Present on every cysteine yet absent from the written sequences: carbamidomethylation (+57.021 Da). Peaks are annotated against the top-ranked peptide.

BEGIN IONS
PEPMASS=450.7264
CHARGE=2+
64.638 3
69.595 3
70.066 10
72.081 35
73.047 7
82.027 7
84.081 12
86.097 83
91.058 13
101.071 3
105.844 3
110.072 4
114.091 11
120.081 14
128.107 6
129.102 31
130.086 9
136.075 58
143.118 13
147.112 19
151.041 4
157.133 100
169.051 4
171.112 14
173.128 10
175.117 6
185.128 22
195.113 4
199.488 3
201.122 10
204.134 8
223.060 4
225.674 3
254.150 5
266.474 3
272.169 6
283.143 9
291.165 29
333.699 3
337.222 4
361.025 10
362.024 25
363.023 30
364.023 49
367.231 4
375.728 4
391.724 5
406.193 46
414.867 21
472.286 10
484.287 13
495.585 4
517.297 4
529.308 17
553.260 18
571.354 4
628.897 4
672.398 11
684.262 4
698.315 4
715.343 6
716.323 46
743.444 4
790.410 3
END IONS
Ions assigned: 147.112 (y1); 204.134 (y2); 291.165 (y3); 406.193 (y4); 553.260 (y5); 716.323 (y6); 185.128 (b2); 129.102 (y1-H2O); 130.086 (y1-NH3); 698.315 (y6-H2O); 157.133 (a2); 84.081 (immonium K-NH3); 86.097 (immonium L/I); 120.081 (immonium F); 136.075 (immonium Y)
Candidate peptides:
1) AIYFN(deam)SGK: 99%
Formula: C42H61N9O13 | Monoisotopic mass: 899.4389 Da | Mass error: -0.7 ppm | Share of listed intensity explained: 53% | Cleavages seen: 6 of 7 | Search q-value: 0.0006 | Neutral mass: 899.438 Da | Stretches of unproven order: A1-I2

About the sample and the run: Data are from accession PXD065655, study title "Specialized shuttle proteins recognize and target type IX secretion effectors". Sampled organism(s): Flavobacterium johnsoniae. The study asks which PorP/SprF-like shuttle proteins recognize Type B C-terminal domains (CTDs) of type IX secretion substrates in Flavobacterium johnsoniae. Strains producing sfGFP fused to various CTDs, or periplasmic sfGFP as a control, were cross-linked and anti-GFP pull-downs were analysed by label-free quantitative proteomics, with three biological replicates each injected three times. Sample conditions: strain: CJ1827 (streptomycin-resistant derivative of ATCC 17061); material: cell lysate; medium: Casitone Yeast Extract (CYE); extract: anti-GFP co-immunoprecipitation after DSSO cross-linking. The digestion used trypsin. Acquisition was done on Q Exactive Plus. Fragments with a clear isotope pattern were recalculated as singly charged ions.